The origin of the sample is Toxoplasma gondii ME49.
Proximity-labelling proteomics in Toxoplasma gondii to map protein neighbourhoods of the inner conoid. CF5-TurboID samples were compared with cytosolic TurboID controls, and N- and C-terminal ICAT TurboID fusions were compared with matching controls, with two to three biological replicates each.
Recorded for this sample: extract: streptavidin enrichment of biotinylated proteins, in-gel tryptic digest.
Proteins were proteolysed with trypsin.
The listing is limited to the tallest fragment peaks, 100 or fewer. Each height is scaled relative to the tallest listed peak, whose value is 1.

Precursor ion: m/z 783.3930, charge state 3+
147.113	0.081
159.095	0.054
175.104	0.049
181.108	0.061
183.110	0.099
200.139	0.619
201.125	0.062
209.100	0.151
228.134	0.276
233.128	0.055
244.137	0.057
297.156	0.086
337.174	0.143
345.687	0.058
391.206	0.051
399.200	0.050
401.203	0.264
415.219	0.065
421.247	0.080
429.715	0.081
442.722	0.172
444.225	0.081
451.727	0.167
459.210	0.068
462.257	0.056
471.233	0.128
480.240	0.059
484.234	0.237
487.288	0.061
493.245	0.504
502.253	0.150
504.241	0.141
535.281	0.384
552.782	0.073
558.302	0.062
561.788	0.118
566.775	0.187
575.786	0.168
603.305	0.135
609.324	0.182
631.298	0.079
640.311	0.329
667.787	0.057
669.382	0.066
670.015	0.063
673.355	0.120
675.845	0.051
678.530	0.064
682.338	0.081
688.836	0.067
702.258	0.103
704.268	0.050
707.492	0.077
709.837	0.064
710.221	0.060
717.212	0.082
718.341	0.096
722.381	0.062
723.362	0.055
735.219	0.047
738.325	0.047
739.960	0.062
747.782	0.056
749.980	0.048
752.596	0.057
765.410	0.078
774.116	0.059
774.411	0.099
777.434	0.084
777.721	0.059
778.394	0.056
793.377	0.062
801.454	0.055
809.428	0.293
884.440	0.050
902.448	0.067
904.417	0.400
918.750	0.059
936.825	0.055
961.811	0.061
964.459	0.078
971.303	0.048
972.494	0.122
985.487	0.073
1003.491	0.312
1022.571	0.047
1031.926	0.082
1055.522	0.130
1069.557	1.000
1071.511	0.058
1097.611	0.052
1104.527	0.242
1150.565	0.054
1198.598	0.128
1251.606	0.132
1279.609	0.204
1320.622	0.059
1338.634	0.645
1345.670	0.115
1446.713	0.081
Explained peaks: 147.113 [y1] | 181.108 [a2] | 201.125 [internal SI] | 209.100 [b2] | 337.174 [b6++] | 401.203 [b7++] | 442.722 [b8-H2O++] | 451.727 [b8++] | 462.257 [y4] | 493.245 [b9-H2O++] | 502.253 [b9++] | 535.281 [y9++] | 566.775 [b10-H2O++] | 575.786 [b10++] | 609.324 [y5] | 631.298 [b11-H2O++] | 640.311 [b11++] | 688.836 [b12++] | 777.721 [p-NH3+++] | 884.440 [b8-H2O] | 902.448 [b8] | 964.459 [y16++] | 972.494 [y8] | 985.487 [b9-H2O] | 1003.491 [b9] | 1069.557 [y9] | 1150.565 [b10] | 1198.598 [y10] | 1279.609 [b11] | 1345.670 [y11] | 1446.713 [y12]
Top candidate: HAVLHDQTTFEPYSIFDSLK
Match probability: 99%
Explained intensity: 44%; Precursor neutral mass: 2347.157 Da; Order not shown by the fragments: H1-A2, V3-L4, H5-D6, Y13-I15, D17-L19
Likely interfering peptide: NISFTVWDVGGQDK, 2+, precursor 783.38. Ions: 228.134 [b2] | 504.241 [y5] | 603.305 [y6] | 718.341 [y7] | 904.417 [y8] | 1104.527 [y10] | 1251.606 [y11] | 1338.634 [y12]